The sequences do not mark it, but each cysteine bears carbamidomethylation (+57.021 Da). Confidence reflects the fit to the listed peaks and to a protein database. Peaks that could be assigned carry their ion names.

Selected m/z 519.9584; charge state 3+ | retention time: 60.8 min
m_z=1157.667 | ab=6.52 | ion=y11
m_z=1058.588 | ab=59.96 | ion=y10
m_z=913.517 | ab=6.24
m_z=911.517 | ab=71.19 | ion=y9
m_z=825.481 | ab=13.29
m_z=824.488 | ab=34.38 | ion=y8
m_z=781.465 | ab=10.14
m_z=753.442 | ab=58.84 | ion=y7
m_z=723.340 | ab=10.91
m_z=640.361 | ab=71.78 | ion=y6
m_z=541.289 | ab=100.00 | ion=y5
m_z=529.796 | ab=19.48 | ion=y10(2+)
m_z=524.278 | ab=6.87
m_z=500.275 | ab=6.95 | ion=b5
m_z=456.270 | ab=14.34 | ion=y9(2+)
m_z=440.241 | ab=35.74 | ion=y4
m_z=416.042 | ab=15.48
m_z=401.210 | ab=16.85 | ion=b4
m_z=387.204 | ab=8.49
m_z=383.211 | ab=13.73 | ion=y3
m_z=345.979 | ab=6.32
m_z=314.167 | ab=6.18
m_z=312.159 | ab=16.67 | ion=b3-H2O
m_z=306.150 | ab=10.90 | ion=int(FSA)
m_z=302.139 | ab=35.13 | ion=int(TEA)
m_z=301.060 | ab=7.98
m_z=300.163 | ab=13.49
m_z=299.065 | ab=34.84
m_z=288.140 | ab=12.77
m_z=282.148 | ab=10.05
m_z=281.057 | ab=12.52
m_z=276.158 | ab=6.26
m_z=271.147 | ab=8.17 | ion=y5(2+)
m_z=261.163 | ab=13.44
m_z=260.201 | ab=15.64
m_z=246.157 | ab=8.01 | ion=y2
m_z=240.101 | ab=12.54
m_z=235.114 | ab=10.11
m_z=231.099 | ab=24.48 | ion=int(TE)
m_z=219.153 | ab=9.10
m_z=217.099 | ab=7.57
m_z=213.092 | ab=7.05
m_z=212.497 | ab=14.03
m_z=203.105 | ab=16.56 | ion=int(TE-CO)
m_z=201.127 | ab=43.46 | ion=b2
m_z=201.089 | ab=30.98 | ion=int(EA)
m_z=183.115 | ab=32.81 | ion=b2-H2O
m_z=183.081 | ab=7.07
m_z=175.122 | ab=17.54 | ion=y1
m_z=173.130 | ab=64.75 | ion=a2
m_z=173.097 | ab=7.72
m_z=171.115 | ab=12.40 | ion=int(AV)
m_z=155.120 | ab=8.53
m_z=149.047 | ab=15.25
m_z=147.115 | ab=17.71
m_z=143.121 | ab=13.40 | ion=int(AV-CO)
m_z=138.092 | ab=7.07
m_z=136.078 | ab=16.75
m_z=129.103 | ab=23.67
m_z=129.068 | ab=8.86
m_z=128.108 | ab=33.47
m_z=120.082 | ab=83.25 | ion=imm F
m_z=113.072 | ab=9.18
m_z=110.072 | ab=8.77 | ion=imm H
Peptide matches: {"VTEAVFSALVTGHAR": "almost certain"}
Calculated mass: 1556.8311 Da; Precursor error: +14.3 ppm; Neutral mass: 1556.853 Da

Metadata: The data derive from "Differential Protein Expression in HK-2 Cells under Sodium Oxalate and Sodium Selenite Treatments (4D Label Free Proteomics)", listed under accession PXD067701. Taxon: Homo sapiens. The sample: strain: HK-2; material: cells. Proteolysis: trypsin. Peptides were fragmented with HCD and the spectra were recorded on Q Exactive.